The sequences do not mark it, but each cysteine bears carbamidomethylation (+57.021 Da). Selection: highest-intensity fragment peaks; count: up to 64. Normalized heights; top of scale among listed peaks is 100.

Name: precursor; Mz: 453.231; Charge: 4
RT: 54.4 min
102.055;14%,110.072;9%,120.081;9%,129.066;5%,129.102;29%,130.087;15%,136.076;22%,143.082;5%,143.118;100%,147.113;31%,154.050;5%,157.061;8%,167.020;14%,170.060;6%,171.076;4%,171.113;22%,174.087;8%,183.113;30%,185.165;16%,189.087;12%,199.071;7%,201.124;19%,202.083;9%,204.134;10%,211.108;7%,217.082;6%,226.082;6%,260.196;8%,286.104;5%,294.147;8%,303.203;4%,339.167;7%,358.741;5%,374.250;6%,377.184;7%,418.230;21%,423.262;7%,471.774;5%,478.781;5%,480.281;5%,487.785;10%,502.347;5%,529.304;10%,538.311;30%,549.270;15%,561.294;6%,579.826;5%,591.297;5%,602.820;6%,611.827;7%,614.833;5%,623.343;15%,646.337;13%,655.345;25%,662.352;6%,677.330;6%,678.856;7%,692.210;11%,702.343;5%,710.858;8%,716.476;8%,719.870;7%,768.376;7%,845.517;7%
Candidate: GLNSESM(ox)TEETLKRAK
Confidence in the match: 0.99
Modified residues: oxidation on M7 | Molecular formula: C73H128N22O29S | Protein: Carbamoyl-phosphate synthase [ammonia], mitochondrial (CPS1, P31327) | Residues: 893-908 | Taxon: Homo sapiens | Observed mass: 1808.895 Da
Fragment assignments:
E immonium: 102.055
y1-H2O: 129.102
y1-NH3: 130.087
a2: 143.118
y1: 147.113
b2: 171.113
internal NS-CO: 174.087
internal SE-CO: 189.087
internal SE-H2O: 199.071
y2-NH3: 201.124
internal NS: 202.083
internal SE: 217.082
y6²⁺: 358.741
y3: 374.250
y7²⁺: 423.262
y8-H2O²⁺: 478.781
y8²⁺: 487.785
y4: 502.347
y9-H2O²⁺: 529.304
y9²⁺: 538.311
y10-CH4SO²⁺: 579.826
y10-H2O²⁺: 602.820
y10²⁺: 611.827
y11-CH4SO²⁺: 623.343
y11-H2O²⁺: 646.337
y11²⁺: 655.345
y12-H2O²⁺: 710.858
y6: 716.476
y12²⁺: 719.870
y7: 845.517

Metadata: Species: Homo sapiens. Experimental condition: method: Q Exactive, LC-MS/MS. Protease for the digest: trypsin. Frag. method: HCD.